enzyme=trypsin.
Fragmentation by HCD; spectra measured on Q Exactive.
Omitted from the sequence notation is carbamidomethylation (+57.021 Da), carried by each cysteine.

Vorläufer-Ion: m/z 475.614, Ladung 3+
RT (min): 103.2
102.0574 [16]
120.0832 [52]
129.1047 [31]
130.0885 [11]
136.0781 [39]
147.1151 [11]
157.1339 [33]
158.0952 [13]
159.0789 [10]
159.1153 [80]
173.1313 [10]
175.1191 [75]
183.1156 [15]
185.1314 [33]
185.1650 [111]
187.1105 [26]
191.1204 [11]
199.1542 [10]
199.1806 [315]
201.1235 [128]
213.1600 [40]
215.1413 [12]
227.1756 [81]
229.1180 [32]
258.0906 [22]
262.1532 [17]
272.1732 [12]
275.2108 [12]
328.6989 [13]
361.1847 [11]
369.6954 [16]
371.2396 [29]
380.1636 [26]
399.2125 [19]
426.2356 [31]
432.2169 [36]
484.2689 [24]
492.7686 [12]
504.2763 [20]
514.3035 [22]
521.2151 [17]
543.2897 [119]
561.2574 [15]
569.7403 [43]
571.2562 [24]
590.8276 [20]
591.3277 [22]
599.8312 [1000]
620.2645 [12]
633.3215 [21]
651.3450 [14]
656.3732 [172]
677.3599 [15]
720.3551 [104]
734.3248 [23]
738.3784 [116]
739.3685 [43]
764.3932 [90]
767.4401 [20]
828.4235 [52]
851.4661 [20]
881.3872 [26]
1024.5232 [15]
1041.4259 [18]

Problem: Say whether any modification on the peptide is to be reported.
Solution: Modifications to report: none.

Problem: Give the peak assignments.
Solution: 175.1191 [y_1 +R], 361.1847 [y_3 +GE], 432.2169 [y_4 +A], 561.2574 [y_5 +E], 828.4235 [y_8 +PAV], 492.7686 [y_9++ +R], 543.2897 [y_10++ +T], 599.8312 [y_11++ +L], 656.3732 [y_12++ +I], 227.1756 [b_2 +LI], 158.0952 [y_1-NH3], 590.8276 [y_11-H2O++], 199.1806 [a_2], 201.1235 [int VE-CO], 215.1413 [int LT], 229.1180 [int VE], 371.2396 [int LTR], 591.3277 [y_11-H2O++ isotope]

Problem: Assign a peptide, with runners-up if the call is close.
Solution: {"LILTRPAVEAGER": "99%"}